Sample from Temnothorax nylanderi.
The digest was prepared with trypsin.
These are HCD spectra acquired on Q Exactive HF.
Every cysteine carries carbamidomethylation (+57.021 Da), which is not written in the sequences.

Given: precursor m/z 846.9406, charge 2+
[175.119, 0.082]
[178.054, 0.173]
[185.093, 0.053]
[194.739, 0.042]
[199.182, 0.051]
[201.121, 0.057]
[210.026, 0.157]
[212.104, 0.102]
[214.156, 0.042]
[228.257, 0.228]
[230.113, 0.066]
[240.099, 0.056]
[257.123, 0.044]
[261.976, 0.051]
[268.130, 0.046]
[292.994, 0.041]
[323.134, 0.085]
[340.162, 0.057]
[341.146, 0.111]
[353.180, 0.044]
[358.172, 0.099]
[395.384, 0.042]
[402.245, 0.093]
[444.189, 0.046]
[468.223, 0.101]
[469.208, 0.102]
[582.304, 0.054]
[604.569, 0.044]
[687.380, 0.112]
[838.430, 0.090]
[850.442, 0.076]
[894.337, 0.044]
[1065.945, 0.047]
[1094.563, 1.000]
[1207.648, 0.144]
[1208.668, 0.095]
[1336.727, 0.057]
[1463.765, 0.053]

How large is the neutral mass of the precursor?
From (m/z − 1.00728) × 2 we get 1691.867 Da.

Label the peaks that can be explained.
175.119 (y(1) +R), 402.245 (y(3) +NL), 687.380 (y(6) +GLD), 850.442 (y(7) +Y), 1094.563 (y(9) +PF), 1207.648 (y(10) +L), 1463.765 (y(12) +QQ), 230.113 (b(2) +QT), 358.172 (b(3) +Q), 212.104 (b(2)-H2O), 340.162 (b(3)-H2O), 341.146 (b(3)-NH3), 468.223 (b(4)-H2O), 469.208 (b(4)-NH3), 838.430 (precursor-NH3^2+), 257.123 (internal-QQ)

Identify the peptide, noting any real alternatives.
QTQQLPFYGLDNLR (0.99)

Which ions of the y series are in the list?
y1, y3, y6, y7, y9, y10 and y12.

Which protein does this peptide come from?
Uncharacterized protein LOC112465267 isoform X1 (LOC112465267, A0A6J1R0J8, Temnothorax curvispinosus), residues 672 to 685 (not unique: other genes encoding it, 1).